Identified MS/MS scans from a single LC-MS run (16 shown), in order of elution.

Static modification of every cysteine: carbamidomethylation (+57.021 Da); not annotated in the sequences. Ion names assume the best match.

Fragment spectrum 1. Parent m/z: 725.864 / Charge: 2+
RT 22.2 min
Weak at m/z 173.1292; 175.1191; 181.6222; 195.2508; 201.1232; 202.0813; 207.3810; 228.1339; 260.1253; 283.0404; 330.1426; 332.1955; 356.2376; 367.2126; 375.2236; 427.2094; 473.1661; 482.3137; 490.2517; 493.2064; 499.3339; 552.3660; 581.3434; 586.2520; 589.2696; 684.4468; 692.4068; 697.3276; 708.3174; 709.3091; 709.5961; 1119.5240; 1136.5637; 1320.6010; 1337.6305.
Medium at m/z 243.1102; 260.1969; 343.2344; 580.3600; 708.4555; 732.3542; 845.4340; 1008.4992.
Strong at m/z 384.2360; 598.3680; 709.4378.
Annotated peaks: 173.1292 [a(2)+] | 201.1232 [b(2)+] | 260.1969 [y(2)+] | 375.2236 [y(3)+] | 490.2517 [y(4)+] | 732.3542 [y(6)+] | 845.4340 [y(7)+] | 1008.4992 [y(8)+] | 1119.5240 [y(9)-NH3+] | 1136.5637 [y(9)+] | 1320.6010 [y(11)-NH3+] | 1337.6305 [y(11)+]
Best candidate: ISNQYINQDDIK
Match confidence: 99%
Backbone bonds with an ion: 9 of 11
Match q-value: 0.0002
Measured neutral mass: 1449.713 Da

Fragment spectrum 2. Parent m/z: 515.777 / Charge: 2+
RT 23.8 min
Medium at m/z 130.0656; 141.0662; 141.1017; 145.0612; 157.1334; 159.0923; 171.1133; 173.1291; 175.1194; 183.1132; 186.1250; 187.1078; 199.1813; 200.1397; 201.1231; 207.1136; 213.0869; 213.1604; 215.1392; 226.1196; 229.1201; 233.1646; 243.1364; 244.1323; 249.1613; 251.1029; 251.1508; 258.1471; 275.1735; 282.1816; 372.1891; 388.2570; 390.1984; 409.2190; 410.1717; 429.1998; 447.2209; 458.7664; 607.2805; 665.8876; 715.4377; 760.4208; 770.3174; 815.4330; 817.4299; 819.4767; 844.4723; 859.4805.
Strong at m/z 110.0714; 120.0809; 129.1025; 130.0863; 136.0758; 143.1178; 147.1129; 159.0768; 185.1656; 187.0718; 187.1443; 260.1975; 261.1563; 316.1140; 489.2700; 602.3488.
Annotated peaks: 129.1025 [y(1)-H2O+] | 130.0863 [y(1)-NH3+] | 147.1129 [y(1)+] | 159.0768 [a(2)+] | 187.0718 [b(2)+] | 260.1975 [y(2)+] | 316.1140 [b(3)+] | 429.1998 [b(4)+] | 602.3488 [y(5)+] | 715.4377 [y(6)+] | 844.4723 [y(7)+]
Best candidate: GEELDNLIK
Match confidence: 99%
Backbone bonds with an ion: 5 of 8
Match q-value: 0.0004
Measured neutral mass: 1029.539 Da

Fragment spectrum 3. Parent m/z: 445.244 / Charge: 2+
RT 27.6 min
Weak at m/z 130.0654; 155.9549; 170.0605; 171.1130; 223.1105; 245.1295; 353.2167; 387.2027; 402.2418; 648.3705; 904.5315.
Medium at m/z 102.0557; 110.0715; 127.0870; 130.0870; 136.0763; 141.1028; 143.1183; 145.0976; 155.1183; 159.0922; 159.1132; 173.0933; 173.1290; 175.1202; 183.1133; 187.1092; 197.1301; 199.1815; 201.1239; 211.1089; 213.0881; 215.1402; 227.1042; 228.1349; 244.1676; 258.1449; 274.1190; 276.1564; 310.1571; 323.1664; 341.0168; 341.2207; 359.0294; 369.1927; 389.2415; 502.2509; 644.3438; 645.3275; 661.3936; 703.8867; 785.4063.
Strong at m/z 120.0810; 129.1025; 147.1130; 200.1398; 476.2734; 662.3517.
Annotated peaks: 102.0557 [imm E] | 129.1025 [y(1)-H2O+] | 130.0870 [y(1)-NH3+] | 147.1130 [y(1)+] | 159.0922 [imm W] | 173.1290 [SL-CO internal] | 183.1133 [SL-H2O internal] | 200.1398 [a(2)+] | 201.1239 [SL internal] | 211.1089 [b(2)-NH3+] | 228.1349 [b(2)+] | 258.1449 [y(2)-H2O+] | 274.1190 [WS internal] | 276.1564 [y(2)+] | 323.1664 [y(5)-NH3++] | 369.1927 [IWS-H2O internal] | 387.2027 [IWS internal] | 389.2415 [y(3)+] | 476.2734 [y(4)+] | 644.3438 [y(5)-H2O+] | 645.3275 [y(5)-NH3+] | 662.3517 [y(5)+]
Best candidate: NIWSLEK
Match confidence: 95%
Backbone bonds with an ion: 5 of 6
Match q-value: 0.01
Measured neutral mass: 888.473 Da

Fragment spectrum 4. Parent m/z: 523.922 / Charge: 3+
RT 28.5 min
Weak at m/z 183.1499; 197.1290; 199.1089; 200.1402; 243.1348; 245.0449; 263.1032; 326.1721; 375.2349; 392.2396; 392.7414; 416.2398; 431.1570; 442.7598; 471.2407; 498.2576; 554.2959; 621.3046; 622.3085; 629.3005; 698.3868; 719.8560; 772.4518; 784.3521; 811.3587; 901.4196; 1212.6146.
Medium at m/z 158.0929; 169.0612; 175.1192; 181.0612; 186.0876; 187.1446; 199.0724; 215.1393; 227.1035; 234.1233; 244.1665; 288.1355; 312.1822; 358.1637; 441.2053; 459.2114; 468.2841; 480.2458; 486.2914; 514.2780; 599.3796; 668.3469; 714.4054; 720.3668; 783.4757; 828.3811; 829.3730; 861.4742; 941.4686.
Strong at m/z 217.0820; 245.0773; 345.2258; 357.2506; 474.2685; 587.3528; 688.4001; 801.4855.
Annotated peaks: 158.0929 [y(1)-NH3+] | 175.1192 [y(1)+] | 312.1822 [y(2)+] | 471.2407 [y(7)++] | 480.2458 [y(12)+++] | 554.2959 [y(4)+] | 629.3005 [b(6)+] | 668.3469 [y(5)+] | 719.8560 [y(12)++] | 811.3587 [y(6)-NH3+] | 828.3811 [y(6)+] | 941.4686 [y(7)+] | 1212.6146 [y(10)+]
Best candidate: MPEGTLICNLEHR
Match confidence: 90%
Backbone bonds with an ion: 8 of 12
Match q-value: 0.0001
Measured neutral mass: 1568.744 Da
Probable second peptide in the scan: DELTLEGIR, charge 2, m/z 523.28; its peaks: 245.0773 [b(2)+] | 345.2258 [y(3)+] | 358.1637 [b(3)+] | 459.2114 [b(4)+] | 474.2685 [y(4)+] | 587.3528 [y(5)+] | 688.4001 [y(6)+] | 801.4855 [y(7)+]

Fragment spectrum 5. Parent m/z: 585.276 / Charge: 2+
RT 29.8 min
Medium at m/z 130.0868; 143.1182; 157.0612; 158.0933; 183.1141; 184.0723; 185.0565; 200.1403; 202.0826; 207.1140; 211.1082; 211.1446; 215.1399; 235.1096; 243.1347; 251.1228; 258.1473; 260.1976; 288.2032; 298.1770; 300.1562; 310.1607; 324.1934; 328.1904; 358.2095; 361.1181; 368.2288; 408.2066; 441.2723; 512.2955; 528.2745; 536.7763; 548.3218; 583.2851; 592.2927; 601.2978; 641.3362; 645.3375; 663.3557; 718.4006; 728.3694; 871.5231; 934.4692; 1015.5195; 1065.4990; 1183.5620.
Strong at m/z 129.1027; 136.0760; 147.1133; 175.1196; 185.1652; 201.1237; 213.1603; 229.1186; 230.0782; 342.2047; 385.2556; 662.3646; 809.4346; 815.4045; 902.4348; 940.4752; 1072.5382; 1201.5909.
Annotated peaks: 136.0760 [imm Y] | 158.0933 [y(1)-NH3+] | 175.1196 [y(1)+] | 202.0826 [a(2)+] | 230.0782 [b(2)+] | 288.2032 [y(2)+] | 361.1181 [b(3)+] | 368.2288 [y(3)-NH3+] | 385.2556 [y(3)+] | 548.3218 [y(4)+] | 645.3375 [y(5)-NH3+] | 662.3646 [y(5)+] | 809.4346 [y(6)+] | 940.4752 [y(7)+]
Best candidate: NDMFNYPLR
Match confidence: 99%
Backbone bonds with an ion: 7 of 8
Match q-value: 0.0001
Measured neutral mass: 1168.537 Da
Probable second peptide in the scan: IVEVIEGLSSSESHIR, charge 3, m/z 585.65; its peaks: 213.1603 [b(2)+] | 342.2047 [b(3)+] | 441.2723 [b(4)+] | 512.2955 [y(4)+] | 641.3362 [y(5)+] | 728.3694 [y(6)+] | 815.4045 [y(7)+] | 902.4348 [y(8)+] | 1015.5195 [y(9)+] | 1072.5382 [y(10)+] | 1201.5909 [y(11)+]

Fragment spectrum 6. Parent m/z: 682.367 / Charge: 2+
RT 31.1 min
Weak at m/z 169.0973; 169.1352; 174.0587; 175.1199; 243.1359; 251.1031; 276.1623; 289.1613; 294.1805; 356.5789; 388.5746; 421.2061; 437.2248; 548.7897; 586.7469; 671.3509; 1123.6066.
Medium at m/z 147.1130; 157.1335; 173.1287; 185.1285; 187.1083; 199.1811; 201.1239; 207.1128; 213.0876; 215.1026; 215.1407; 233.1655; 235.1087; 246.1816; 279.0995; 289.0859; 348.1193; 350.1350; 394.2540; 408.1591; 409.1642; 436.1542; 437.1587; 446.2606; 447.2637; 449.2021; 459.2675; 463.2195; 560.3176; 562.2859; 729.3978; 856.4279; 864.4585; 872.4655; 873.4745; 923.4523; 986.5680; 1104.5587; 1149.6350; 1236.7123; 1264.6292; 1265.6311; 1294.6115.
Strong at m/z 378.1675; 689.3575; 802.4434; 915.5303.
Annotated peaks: 157.1335 [AI-CO internal] | 175.1199 [y(1)+] | 185.1285 [AI internal] | 187.1083 [a(2)+] | 207.1128 [YA-CO internal] | 215.1026 [b(2)+] | 215.1407 [IE-CO internal] | 235.1087 [YA internal] | 243.1359 [IE internal] | 251.1031 [DY-CO internal] | 279.0995 [DY internal] | 289.1613 [y(3)+] | 350.1350 [DYA internal] | 378.1675 [b(3)+] | 421.2061 [a(4)+] | 449.2021 [b(4)+] | 459.2675 [y(5)+] | 463.2195 [DYAI internal] | 560.3176 [y(6)+] | 562.2859 [b(5)+] | 671.3509 [y(7)-H2O+] | 689.3575 [y(7)+] | 802.4434 [y(8)+] | 915.5303 [y(9)+] | 986.5680 [y(10)+] | 1149.6350 [y(11)+] | 1264.6292 [y(12)+] | 1265.6311 [y(12)+ isotope]
Best candidate: VDYAIIETGIGGR
Match confidence: 99%
Backbone bonds with an ion: 10 of 12
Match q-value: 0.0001
Measured neutral mass: 1362.719 Da

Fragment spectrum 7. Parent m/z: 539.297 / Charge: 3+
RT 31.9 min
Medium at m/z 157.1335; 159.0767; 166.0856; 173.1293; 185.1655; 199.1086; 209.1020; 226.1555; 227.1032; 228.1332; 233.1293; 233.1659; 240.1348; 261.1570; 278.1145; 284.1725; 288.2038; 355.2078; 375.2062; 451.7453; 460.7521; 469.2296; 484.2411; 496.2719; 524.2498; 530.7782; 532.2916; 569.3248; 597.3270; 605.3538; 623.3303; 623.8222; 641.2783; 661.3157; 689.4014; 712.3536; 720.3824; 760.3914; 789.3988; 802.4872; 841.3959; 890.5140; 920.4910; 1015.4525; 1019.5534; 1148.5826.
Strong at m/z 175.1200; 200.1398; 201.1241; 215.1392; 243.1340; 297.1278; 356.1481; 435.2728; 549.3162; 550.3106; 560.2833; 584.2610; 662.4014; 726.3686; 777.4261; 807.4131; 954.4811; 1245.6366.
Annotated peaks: 175.1200 [y(1)+] | 199.1086 [PE-CO internal] | 200.1398 [IN-CO internal] | 215.1392 [a(2)+] | 226.1555 [KP internal] | 227.1032 [PE internal] | 228.1332 [IN internal] | 243.1340 [b(2)+] | 288.2038 [y(2)+] | 356.1481 [PEE internal] | 375.2062 [INF internal] | 435.2728 [y(3)+] | 469.2296 [b(8)-NH3++] | 484.2411 [EKPE internal] | 532.2916 [y(4)-NH3+] | 549.3162 [y(4)+] | 584.2610 [PEEID internal] | 597.3270 [b(5)+] | 623.3303 [y(10)++] | 662.4014 [y(5)+] | 726.3686 [b(6)+] | 777.4261 [y(6)+] | 890.5140 [y(7)+] | 954.4811 [b(8)+] | 1019.5534 [y(8)+]
Best candidate: IEKPEEIDINFIR
Match confidence: 99%
Backbone bonds with an ion: 10 of 12
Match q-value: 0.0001
Measured neutral mass: 1614.869 Da

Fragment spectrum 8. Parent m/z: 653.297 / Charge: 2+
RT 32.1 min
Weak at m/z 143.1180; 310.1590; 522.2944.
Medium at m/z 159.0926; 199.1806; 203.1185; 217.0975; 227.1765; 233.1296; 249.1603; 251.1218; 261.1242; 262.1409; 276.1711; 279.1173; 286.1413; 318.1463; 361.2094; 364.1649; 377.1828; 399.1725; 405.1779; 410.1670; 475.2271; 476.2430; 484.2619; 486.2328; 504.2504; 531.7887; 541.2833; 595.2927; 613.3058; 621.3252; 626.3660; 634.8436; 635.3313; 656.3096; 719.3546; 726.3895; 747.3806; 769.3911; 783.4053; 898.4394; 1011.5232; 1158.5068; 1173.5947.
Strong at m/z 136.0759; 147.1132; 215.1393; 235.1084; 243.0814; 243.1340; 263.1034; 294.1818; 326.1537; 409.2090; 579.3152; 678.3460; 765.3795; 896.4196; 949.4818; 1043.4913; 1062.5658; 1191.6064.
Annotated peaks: 136.0759 [imm Y] | 147.1132 [y(1)+] | 235.1084 [a(2)+] | 262.1409 [y(2)+] | 263.1034 [b(2)+] | 318.1463 [GPY internal] | 361.2094 [y(3)+] | 405.1779 [SGPY internal] | 621.3252 [y(5)+] | 678.3460 [y(6)+] | 765.3795 [y(7)+] | 896.4196 [y(8)+] | 1043.4913 [y(9)+] | 1158.5068 [y(10)+]
Best candidate: FDFMSGPYVDK
Match confidence: 99%
Backbone bonds with an ion: 9 of 10
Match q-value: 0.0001
Measured neutral mass: 1304.579 Da

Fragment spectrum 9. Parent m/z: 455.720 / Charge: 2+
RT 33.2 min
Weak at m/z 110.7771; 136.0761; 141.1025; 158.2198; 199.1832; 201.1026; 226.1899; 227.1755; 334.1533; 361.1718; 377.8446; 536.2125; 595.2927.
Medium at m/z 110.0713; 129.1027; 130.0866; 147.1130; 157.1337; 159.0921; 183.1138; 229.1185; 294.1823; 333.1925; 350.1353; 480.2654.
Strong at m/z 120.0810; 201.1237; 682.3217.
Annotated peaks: 120.0810 [imm F] | 129.1027 [y(1)-H2O+] | 130.0866 [y(1)-NH3+] | 147.1130 [y(1)+] | 159.0921 [imm W] | 201.1237 [a(2)+] | 229.1185 [b(2)+] | 333.1925 [y(2)+] | 334.1533 [FW internal] | 350.1353 [SDF internal] | 480.2654 [y(3)+] | 536.2125 [SDFW internal] | 595.2927 [y(4)+] | 682.3217 [y(5)+]
Best candidate: DLSDFWK
Match confidence: 99%
Backbone bonds with an ion: 5 of 6
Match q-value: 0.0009
Measured neutral mass: 909.425 Da

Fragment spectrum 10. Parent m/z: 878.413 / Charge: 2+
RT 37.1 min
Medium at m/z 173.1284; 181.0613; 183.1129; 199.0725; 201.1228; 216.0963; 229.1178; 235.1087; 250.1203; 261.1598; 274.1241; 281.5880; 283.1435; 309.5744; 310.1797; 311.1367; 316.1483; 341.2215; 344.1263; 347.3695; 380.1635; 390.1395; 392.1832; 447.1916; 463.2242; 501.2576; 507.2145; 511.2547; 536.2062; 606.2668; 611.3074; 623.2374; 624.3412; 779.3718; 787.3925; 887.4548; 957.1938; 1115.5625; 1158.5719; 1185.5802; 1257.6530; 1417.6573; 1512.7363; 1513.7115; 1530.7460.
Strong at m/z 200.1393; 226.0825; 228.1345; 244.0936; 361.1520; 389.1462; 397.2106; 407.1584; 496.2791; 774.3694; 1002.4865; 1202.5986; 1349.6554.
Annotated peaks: 173.1284 [SI-CO internal] | 183.1129 [SI-H2O internal] | 201.1228 [SI internal] | 216.0963 [a(2)+] | 226.0825 [b(2)-H2O+] | 229.1178 [ID internal] | 235.1087 [FS internal] | 244.0936 [b(2)+] | 310.1797 [y(2)+] | 389.1462 [b(3)-H2O+] | 392.1832 [DIY internal] | 397.2106 [y(3)+] | 407.1584 [b(3)+] | 463.2242 [FSID internal] | 496.2791 [y(4)+] | 507.2145 [DIYD internal] | 511.2547 [YFSI internal] | 611.3074 [y(5)+] | 774.3694 [y(6)+] | 887.4548 [y(7)+] | 1002.4865 [y(8)+] | 1115.5625 [y(9)+] | 1185.5802 [y(10)-NH3+] | 1202.5986 [y(10)+] | 1349.6554 [y(11)+] | 1512.7363 [y(12)+]
Best candidate: ENYFSIDIYDVSYK
Match confidence: 99%
Backbone bonds with an ion: 11 of 13
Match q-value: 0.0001
Measured neutral mass: 1754.811 Da

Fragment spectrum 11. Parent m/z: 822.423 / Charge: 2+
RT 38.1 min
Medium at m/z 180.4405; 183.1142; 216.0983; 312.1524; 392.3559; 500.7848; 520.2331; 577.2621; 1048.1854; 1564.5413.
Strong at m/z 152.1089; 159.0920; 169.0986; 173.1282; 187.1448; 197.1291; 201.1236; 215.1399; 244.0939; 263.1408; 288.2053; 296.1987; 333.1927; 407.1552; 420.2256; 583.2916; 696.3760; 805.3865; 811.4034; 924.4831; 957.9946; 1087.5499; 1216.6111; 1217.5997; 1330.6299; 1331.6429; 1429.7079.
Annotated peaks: 159.0920 [imm W] | 173.1282 [TV-CO internal] | 183.1142 [TV-H2O internal] | 187.1448 [a(2)+] | 197.1291 [b(2)-H2O+] | 201.1236 [TV internal] | 215.1399 [b(2)+] | 216.0983 [NE-CO internal] | 244.0939 [NE internal] | 296.1987 [b(3)-H2O+] | 333.1927 [y(2)+] | 407.1552 [NEY internal] | 420.2256 [y(3)+] | 583.2916 [y(4)+] | 696.3760 [y(5)+] | 811.4034 [y(6)+] | 924.4831 [y(7)+] | 1087.5499 [y(8)+] | 1330.6299 [y(10)+] | 1331.6429 [y(10)+ isotope] | 1429.7079 [y(11)+]
Best candidate: LTVNEYIDIYSWK
Match confidence: 99%
Backbone bonds with an ion: 9 of 12
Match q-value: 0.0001
Measured neutral mass: 1642.831 Da

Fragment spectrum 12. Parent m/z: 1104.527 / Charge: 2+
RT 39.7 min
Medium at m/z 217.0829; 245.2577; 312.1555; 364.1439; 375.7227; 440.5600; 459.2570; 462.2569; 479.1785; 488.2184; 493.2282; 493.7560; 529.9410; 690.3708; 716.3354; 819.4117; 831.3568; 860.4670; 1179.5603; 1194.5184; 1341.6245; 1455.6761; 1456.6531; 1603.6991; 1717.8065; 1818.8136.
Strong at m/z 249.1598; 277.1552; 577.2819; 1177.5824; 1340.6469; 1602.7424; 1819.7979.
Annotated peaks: 217.0829 [SE internal] | 249.1598 [a(2)+] | 277.1552 [b(2)+] | 459.2570 [b(4)-H2O+] | 462.2569 [y(4)+] | 479.1785 [SEFD internal] | 488.2184 [PNFE internal] | 577.2819 [y(5)+] | 690.3708 [y(6)+] | 819.4117 [y(7)+] | 1177.5824 [y(10)+] | 1340.6469 [y(11)+] | 1455.6761 [y(12)+] | 1602.7424 [y(13)+] | 1818.8136 [y(15)+]
Best candidate: YLISEFDYPNFEIDDTVK
Match confidence: 99%
Backbone bonds with an ion: 10 of 17
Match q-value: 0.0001
Measured neutral mass: 2207.039 Da

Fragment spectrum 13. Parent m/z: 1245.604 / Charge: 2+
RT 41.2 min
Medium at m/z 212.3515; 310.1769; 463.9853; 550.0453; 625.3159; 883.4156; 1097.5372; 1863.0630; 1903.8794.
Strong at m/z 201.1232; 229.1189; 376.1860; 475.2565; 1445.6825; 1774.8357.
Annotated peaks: 201.1232 [a(2)+] | 229.1189 [b(2)+] | 310.1769 [y(2)+] | 376.1860 [b(3)+] | 475.2565 [b(4)+] | 625.3159 [y(5)+] | 1097.5372 [y(9)+] | 1445.6825 [y(12)+]
Best candidate: DIFVIDENVNSFTLEESVEYK
Match confidence: 90%
Backbone bonds with an ion: 7 of 20
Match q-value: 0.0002
Measured neutral mass: 2489.193 Da

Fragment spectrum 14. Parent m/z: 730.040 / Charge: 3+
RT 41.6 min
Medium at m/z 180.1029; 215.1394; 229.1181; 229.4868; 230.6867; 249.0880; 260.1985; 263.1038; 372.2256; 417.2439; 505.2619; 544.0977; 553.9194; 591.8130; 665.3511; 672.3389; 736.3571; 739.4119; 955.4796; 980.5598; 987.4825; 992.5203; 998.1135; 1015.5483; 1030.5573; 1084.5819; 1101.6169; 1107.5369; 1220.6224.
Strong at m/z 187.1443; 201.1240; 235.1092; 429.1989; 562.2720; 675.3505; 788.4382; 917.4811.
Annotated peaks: 187.1443 [a(2)+] | 215.1394 [b(2)+] | 417.2439 [y(4)+] | 429.1989 [EELG internal] | 736.3571 [y(13)++] | 917.4811 [y(8)-H2O+] | 987.4825 [y(17)++] | 992.5203 [y(9)+] | 1107.5369 [y(10)+] | 1220.6224 [y(11)+]
Best candidate: TLM[Oxidation]ELLNHLDGFEELGNVK
Match confidence: 90%
Backbone bonds with an ion: 6 of 18
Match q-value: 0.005
Measured neutral mass: 2187.098 Da

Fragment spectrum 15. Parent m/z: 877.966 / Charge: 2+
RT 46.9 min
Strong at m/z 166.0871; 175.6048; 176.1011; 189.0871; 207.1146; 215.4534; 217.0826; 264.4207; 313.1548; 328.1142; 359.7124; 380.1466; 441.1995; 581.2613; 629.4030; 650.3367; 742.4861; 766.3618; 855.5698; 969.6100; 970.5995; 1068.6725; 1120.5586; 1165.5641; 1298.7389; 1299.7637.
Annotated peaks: 629.4030 [y(5)+] | 742.4861 [y(6)+] | 855.5698 [y(7)+] | 969.6100 [y(8)+] | 1068.6725 [y(9)+] | 1298.7389 [y(11)+]
Best candidate: LDNNDDVNIIDILLR
Match confidence: 90%
Backbone bonds with an ion: 6 of 14
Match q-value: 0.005
Measured neutral mass: 1753.917 Da

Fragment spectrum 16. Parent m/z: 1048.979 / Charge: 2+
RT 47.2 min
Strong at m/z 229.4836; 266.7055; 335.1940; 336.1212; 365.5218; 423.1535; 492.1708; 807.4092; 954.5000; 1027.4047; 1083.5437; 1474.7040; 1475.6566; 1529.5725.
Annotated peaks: 335.1940 [y(3)+] | 336.1212 [b(3)+] | 423.1535 [b(4)+] | 492.1708 [b(5)-H2O+] | 954.5000 [y(8)+] | 1083.5437 [y(9)+]
Best candidate: DGYSSIDFEEFMEVITSK
Match confidence: 90%
Backbone bonds with an ion: 5 of 17
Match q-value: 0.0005
Measured neutral mass: 2095.943 Da

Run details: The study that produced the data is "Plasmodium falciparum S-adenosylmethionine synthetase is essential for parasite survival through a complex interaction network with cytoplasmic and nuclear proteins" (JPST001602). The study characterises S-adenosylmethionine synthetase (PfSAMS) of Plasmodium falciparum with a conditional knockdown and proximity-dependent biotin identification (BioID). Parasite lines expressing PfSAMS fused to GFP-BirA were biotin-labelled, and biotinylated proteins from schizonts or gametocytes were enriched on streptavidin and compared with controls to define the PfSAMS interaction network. Recorded for this sample: organism: Plasmodium falciparum; strain: NF54; extract: streptavidin pull-down of biotinylated proteins; method: nanoLC-MS/MS Orbitrap Exploris 480 DDA positive mode. Proteolysis was carried out with trypsin. For these spectra the fragmentation method was HCD.